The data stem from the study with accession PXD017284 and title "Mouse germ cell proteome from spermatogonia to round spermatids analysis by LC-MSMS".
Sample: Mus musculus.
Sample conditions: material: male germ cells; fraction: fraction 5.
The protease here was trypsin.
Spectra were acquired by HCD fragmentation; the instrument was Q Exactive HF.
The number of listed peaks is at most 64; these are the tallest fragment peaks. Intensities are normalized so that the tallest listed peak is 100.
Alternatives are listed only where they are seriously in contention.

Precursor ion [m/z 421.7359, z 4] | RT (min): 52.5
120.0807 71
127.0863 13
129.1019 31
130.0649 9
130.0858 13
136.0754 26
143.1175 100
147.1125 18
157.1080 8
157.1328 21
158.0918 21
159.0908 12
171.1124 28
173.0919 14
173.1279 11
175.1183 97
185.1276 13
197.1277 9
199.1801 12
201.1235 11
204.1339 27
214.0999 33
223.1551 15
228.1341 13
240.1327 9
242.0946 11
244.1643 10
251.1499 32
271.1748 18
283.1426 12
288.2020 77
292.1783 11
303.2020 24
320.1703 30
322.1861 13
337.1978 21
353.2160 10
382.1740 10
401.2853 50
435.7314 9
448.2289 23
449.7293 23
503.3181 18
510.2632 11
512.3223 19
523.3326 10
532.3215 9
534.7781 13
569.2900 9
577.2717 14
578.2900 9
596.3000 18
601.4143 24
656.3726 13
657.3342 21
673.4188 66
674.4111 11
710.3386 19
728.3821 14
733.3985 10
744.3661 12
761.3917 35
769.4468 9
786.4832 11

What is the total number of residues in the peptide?
The peptide has 14 residues.

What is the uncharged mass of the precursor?
It comes to 1682.914 Da, via (m/z − 1.00728) × 4.

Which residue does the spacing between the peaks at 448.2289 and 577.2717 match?
For a gap of 129.0428, the match is glutamate (E), with residue mass 129.0426.

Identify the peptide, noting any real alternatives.
RYQEALHLGSQLLR
Estimated confidence: secure

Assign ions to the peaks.
175.12: y1, 288.20: y2, 401.29: y3, 786.48: y7, 320.17: b2, 448.23: b3, 577.27: b4, 761.39: b6, 449.73: b7 2+, 534.78: b9 2+, 157.11: y1-H2O, 158.09: y1-NH3, 271.17: y2-NH3, 512.32: y4-NH3, 656.37: y6-NH3, 769.45: y7-NH3, 744.37: b6-NH3, 569.29: b10-H2O 2+, 292.18: a2, 733.40: a6, 322.19: int(ALH), 136.08: imm. Y
Probable co-eluting peptide: GLGLSIVGK, 2+, precursor 422.27. Ions: 147.11: y1, 171.11: b2, 204.13: y2, 228.13: b3, 303.20: y3, 503.32: y5, 673.42: y7